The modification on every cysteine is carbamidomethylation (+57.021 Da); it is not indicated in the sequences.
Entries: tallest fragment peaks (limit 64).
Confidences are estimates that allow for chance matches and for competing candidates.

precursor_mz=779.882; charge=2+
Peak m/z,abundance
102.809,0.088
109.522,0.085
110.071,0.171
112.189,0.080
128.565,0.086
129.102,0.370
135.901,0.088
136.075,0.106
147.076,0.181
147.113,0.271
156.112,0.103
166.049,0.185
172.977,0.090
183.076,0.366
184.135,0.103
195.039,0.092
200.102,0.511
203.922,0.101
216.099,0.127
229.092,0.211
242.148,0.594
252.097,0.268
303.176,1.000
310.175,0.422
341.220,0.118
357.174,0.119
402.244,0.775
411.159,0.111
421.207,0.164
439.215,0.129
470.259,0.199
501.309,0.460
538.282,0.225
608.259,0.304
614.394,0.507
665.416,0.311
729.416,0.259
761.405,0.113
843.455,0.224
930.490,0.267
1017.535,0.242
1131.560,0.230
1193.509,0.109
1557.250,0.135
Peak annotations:
* 147.08 = y1
* 183.08 = b2-NH3
* 200.10 = b2
* 229.09 = NN internal
* 303.18 = y2
* 402.24 = y3
* 411.16 = b4-NH3
* 501.31 = y4
* 614.39 = y5
* 729.42 = y6
* 843.46 = y7
* 930.49 = y8
* 1017.54 = y9
* 1131.56 = y10
Proposed sequence: AQNNNSSNDLVVRQ (very strong)
Mods: none
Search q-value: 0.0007
Peptide ends: one end was not made by the enzyme
Residues the ladder does not order: A1-Q2

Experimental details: The digesting enzyme was trypsin. Which instrument? Q Exactive. The peak lists were processed by MaxQuant, which moves fragments of known charge to their 1+ m/z.